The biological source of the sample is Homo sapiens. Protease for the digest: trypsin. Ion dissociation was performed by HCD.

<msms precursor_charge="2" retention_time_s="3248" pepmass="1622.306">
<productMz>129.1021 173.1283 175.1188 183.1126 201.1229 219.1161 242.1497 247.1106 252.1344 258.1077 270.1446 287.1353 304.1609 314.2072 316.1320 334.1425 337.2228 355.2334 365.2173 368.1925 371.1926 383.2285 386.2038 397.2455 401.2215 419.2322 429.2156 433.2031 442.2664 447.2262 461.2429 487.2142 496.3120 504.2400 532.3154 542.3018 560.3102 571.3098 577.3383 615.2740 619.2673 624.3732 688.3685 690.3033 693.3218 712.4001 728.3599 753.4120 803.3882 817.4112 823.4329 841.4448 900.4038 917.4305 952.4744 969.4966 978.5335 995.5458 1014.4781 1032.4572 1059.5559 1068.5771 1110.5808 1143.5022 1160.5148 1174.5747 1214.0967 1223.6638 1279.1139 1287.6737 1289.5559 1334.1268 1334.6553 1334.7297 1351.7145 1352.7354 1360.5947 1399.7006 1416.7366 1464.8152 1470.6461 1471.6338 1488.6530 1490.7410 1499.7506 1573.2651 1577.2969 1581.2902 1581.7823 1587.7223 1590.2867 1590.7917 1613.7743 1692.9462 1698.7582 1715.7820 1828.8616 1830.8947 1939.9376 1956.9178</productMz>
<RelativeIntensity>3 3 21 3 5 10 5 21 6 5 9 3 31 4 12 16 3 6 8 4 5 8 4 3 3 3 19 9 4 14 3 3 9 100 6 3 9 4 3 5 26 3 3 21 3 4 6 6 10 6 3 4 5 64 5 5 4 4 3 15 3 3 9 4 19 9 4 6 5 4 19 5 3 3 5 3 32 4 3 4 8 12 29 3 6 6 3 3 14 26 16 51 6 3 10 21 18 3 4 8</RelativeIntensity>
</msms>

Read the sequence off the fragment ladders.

Precursor m/z 1622.306, charge 2+, neutral mass 3242.597 Da.

Take water plus a proton (19.018) as the start and read the y series from the C-terminus:
y1 175.1188: +156.1010 = R
y2 304.1609: +129.0421 = E
y3 433.2031: +129.0422 = E
y4 504.2400: +71.0369 = A
y5 619.2673: +115.0273 = D
y6 690.3033: +71.0360 = A
y7 803.3882: +113.0849 = L/I
y8 917.4305: +114.0423 = N
y9 1032.4572: +115.0267 = D
y10 1160.5148: +128.0576 = Q
y11 1289.5559: +129.0411 = E
y12 1360.5947: +71.0388 = A
y13 1488.6530: +128.0583 = Q
y14 1587.7223: +99.0693 = V
y15 1715.7820: +128.0597 = Q
y16 1828.8616: +113.0796 = L/I
y17 1956.9178: +128.0562 = Q
The gap from the last y ion to the whole peptide (MH+) is 1286.69, which corresponds to a stretch that the mass alone does not identify

b-ion series, N-terminus onward, starting at 1.007 (a proton):
b2 247.1106: +246.1033 = possibly M(+15.99) + V
b3 334.1425: +87.0319 = S
b4 447.2262: +113.0837 = L/I
b5 560.3102: +113.0840 = L/I
b6 688.3685: +128.0583 = Q
b7 817.4112: +129.0427 = E
b9 1059.5559: +242.1447 = possibly E + L/I, or K + N
b10 1174.5747: +115.0188 = D

Between the cleavages of b 1174.5747 and y 1956.9178, by the precursor mass: 113.12 = L/I

Result: (246.1033 Da)SLLQE(242.1447 Da)DLQLQVQAEQDNLADAEER, incomplete where a mass is shown. L = Leu or Ile.

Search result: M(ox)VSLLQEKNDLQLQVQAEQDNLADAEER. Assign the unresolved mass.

Gap 246.1033 -> M(ox)V (246.104)
Gap 242.1447 -> KN (242.138)
Peptide mass: 3242.572 Da (calculated).

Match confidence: probable
Peak assignments:
internal SL-28 173.1283
y1 175.1188
b2-64 183.1126
internal SL 201.1229
a2 219.1161
internal LQ 242.1497
b2 247.1106
internal QE 258.1077
b3-64 270.1446
y2-17 287.1353
y2 304.1609
internal SLL 314.2072
b3-18 316.1320
b3 334.1425
internal LLQ 355.2334
internal QEK-18 368.1925
internal LQE 371.1926
b4-64 383.2285
internal QEK 386.2038
a4 419.2322
b4-18 429.2156
y3 433.2031
internal SLLQ 442.2664
b4 447.2262
y4-17 487.2142
b5-64 496.3120
y4 504.2400
a5 532.3154
b5-18 542.3018
b5 560.3102
y5 619.2673
b6-64 624.3732
b6 688.3685
y6 690.3033
b7-64 753.4120
y7 803.3882
b7 817.4112
y8-17 900.4038
y8 917.4305
b17-17(2+) 969.4966
b9-64 995.5458
y9 1032.4572
b9 1059.5559
b10-64 1110.5808
y10 1160.5148
b10 1174.5747
y21(2+) 1214.0967
b11-64 1223.6638
y11 1289.5559
y23-17(2+) 1334.1268
b12-64 1351.7145
y12 1360.5947
y13-18 1470.6461
y13-17 1471.6338
y13 1488.6530
y14 1587.7223
p-64(2+) 1590.2867
p-64(2+) isotope 1590.7917
p-17(2+) 1613.7743
y15-17 1698.7582
y15 1715.7820
y16 1828.8616
y17 1956.9178